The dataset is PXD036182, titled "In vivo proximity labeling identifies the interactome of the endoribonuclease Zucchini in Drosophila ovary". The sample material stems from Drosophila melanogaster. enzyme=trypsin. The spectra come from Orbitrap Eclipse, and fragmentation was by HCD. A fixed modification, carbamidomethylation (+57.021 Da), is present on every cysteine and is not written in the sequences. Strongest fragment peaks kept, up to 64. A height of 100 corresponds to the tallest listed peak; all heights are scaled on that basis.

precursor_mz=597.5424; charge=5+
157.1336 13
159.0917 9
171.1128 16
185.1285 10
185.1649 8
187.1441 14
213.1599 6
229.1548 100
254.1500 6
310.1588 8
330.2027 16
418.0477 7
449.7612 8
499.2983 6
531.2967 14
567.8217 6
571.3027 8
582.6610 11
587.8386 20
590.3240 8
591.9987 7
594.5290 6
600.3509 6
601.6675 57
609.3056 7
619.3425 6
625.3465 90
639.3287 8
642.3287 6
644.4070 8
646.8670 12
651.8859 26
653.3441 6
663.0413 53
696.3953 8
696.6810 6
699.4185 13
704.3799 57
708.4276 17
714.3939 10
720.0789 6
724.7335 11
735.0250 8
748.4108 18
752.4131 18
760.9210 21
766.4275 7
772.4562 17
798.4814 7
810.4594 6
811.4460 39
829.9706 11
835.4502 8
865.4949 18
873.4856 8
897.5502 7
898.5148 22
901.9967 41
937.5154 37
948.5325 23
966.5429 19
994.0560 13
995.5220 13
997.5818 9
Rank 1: LAKWTVQAVLAGSDQLKLGYVSRINPR
Confidence: 99%
Modifications: none
Order not shown by the fragments: L1-A2, K3-W4, Q7-A8, G19-R27
Peak assignments:
m/z 625.3465: y17^3
m/z 601.6675: y16^3
m/z 663.0413: y18^3
m/z 901.9967: y16^2
m/z 937.5154: y17^2
m/z 651.8859: y11^2
m/z 898.5148: b8
m/z 587.8386: y10^2
m/z 708.4276: y12^2
m/z 772.4562: y13^2
m/z 171.1128: int. AV
m/z 531.2967: y9^2
m/z 699.4185: b6
m/z 994.0560: y18^2
m/z 157.1336: a2
m/z 582.6610: y15^3
m/z 829.9706: y14^2
m/z 185.1285: b2
m/z 997.5818: b9
m/z 159.0917: Imm-W
m/z 185.1649: int. VL-CO
m/z 873.4856: y15^2
m/z 449.7612: b8^2
m/z 600.3509: b5
m/z 499.2983: b4
m/z 213.1599: int. VL